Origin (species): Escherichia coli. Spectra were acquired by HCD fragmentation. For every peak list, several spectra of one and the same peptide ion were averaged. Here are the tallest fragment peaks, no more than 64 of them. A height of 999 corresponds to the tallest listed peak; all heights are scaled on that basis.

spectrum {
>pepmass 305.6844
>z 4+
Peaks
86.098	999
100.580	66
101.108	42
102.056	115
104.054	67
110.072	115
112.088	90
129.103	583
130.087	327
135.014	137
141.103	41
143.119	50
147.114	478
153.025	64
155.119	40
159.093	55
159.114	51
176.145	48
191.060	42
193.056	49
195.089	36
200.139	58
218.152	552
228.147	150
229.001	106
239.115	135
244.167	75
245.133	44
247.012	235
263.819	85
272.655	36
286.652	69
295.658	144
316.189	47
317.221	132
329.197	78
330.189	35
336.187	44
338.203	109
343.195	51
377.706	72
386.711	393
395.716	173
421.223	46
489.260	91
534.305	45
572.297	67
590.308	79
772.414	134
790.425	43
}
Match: THLHTLSLVAK
Match confidence: 99%
Also possible: none close
Formula: C55H94N16O15
Intensity explained: 70%
Protein: Nitrogen regulatory protein (ptsN, P69829)
Residues: 119-129
Order taken from the database: T1-H2, L3-H4, L6-S7
Labelled peaks: L/I immonium at 86.098, K immonium at 101.108, H immonium at 110.072, y1-H2O at 129.103, y1-NH3 at 130.087, y1 at 147.114, y3(2+) at 159.114, y2-H2O at 200.139, y2 at 218.152, b2 at 239.115, b4(2+) at 245.133, b5-H2O(2+) at 286.652, b5(2+) at 295.658, y3 at 317.221, b6-H2O(2+) at 343.195, b7-H2O(2+) at 386.711, b7(2+) at 395.716, b4 at 489.260, b5-H2O at 572.297, b5 at 590.308, b7-H2O at 772.414, b7 at 790.425